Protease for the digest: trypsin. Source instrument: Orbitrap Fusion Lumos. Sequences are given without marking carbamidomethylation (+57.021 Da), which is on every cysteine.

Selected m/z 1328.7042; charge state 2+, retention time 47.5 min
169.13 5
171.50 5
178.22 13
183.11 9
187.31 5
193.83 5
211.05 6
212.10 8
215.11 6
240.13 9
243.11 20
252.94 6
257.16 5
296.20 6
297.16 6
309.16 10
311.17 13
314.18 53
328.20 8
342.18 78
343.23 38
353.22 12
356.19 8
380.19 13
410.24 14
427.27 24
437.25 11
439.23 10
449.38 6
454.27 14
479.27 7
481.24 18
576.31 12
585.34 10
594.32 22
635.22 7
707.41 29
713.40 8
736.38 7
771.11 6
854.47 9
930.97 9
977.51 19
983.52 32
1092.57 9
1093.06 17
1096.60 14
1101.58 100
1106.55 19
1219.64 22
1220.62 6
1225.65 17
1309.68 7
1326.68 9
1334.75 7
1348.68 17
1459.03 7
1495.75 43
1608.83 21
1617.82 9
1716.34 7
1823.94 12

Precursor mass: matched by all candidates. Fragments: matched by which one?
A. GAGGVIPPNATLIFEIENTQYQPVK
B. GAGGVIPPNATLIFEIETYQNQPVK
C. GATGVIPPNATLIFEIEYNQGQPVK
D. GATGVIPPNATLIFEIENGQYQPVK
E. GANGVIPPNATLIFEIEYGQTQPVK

Choice B, GAGGVIPPNATLIFEIETYQNQPVK.

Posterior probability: 0.99
Fragment ions: 343.23 y3, 585.34 y5, 713.40 y6, 977.51 y8, 1106.55 y9, 1219.64 y10, 1348.68 y11, 1495.75 y12, 1608.83 y13, 1101.58 y19^2, 243.11 b4, 342.18 b5, 454.27 y4-17, 1092.57 y19-18^2, 1093.06 y19-17^2, 437.25 b6-18, 215.11 a4, 314.18 a5, 212.10 int PN, 309.16 int PPN, 380.19 int PPNA, 439.23 int NQPV, 481.24 int PPNAT, 594.32 int PPNATL